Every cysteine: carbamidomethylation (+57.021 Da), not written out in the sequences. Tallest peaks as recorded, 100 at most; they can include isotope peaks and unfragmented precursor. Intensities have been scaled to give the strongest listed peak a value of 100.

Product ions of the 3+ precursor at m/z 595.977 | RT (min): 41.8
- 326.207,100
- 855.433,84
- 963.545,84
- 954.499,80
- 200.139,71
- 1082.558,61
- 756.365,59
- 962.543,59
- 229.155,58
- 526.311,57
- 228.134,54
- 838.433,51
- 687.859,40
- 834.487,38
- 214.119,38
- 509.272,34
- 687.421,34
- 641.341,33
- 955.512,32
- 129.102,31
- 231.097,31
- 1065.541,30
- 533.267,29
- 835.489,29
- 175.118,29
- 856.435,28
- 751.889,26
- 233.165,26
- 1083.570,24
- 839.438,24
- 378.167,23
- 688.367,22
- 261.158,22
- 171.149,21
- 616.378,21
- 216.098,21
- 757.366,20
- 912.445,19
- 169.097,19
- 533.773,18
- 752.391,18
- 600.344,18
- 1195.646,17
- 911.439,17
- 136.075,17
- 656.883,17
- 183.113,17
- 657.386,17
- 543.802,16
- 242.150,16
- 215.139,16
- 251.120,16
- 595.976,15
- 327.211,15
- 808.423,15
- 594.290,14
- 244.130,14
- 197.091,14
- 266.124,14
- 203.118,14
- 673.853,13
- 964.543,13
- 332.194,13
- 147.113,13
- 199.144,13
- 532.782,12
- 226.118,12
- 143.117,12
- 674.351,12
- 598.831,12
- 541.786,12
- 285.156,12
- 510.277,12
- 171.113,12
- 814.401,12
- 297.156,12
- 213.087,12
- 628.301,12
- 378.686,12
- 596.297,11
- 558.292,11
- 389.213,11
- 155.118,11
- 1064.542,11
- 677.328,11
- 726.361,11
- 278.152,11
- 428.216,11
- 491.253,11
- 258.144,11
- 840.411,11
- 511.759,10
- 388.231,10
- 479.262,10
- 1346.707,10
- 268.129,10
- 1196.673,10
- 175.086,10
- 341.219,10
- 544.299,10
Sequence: VNTEFIQVVDDHTIR (confidence 99%)
Mods: none; Molecular formula: C78H124N22O26; Calculated mass: 1784.9057 Da; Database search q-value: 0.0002; Source protein: Diaminopimelate epimerase (dapF, B0ME98); Protein's organism: Anaerostipes caccae; Stretches of unproven order: V1-N2, E4-F5, H12-I14
Fragment assignments:
- 175.118: y1
- 526.311: y4
- 641.341: y5
- 756.365: y6
- 378.686: y6²⁺
- 855.433: y7
- 428.216: y7²⁺
- 954.499: y8
- 1082.558: y9
- 541.786: y9²⁺
- 1195.646: y10
- 491.253: y12³⁺
- 214.119: b2
- 1064.542: y9-H2O
- 1065.541: y9-NH3
- 532.782: y9-H2O²⁺
- 533.267: y9-NH3²⁺
- 197.091: b2-NH3
- 297.156: b3-H2O
- 814.401: b7-H2O
- 595.976: precursor³⁺
- 341.219: internal IQV
- 378.167: internal TEF
- 533.773: y9-NH3²⁺ iso1
- 757.366: y6 iso1
- 856.435: y7 iso1
- 1083.570: y9 iso1
Likely also present: NLGAFAAVSAIR, 2+, precursor 595.34. Ions: b2 228.134, b3 285.156, y6 616.378, y8 834.487, y10 962.543

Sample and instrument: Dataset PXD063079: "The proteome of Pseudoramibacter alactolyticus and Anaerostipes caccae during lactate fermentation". Organisms in this study: Anaerostipes caccae and Pseudoramibacter alactolyticus. The sample: material: cells; time: mid-exponential phase. Proteins were subjected to digestion with trypsin. For these measurements the instrument was Q Exactive and fragmentation was done by HCD.